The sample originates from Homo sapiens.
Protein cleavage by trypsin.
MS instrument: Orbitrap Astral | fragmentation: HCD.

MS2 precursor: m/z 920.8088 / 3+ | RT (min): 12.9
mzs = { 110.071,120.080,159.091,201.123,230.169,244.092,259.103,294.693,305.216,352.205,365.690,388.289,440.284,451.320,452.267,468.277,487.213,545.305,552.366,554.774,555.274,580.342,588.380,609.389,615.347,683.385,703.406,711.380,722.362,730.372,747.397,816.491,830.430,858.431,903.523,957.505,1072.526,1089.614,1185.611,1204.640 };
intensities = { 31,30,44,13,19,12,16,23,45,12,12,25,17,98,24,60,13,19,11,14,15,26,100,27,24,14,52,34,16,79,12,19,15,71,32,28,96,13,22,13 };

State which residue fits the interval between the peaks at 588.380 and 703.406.
The difference is 115.026, which corresponds to aspartate (D), residue mass 115.027.

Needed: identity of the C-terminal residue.
It is lysine (K).

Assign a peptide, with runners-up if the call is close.
[TMTpro]-YFDQVDISNGLDWSLDHK[TMTpro]
Chance of being right: 0.99

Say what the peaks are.
451.320 = y1 | 588.380 = y2 | 294.693 = y2^2 | 703.406 = y3 | 352.205 = y3^2 | 816.491 = y4 | 903.523 = y5 | 452.267 = y5^2 | 545.305 = y6^2 | 1204.640 = y7 | 468.277 = b1 | 615.347 = b2 | 730.372 = b3 | 858.431 = b4 | 957.505 = b5 | 1072.526 = b6 | 1185.611 = b7 | 440.284 = a1 | 201.123 = int. IS | 244.092 = int. DQ | 259.103 = int. SNG | 110.071 = imm. H | 120.080 = imm. F | 159.091 = imm. W | 305.216 = whole tag

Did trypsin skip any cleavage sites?
No missed sites.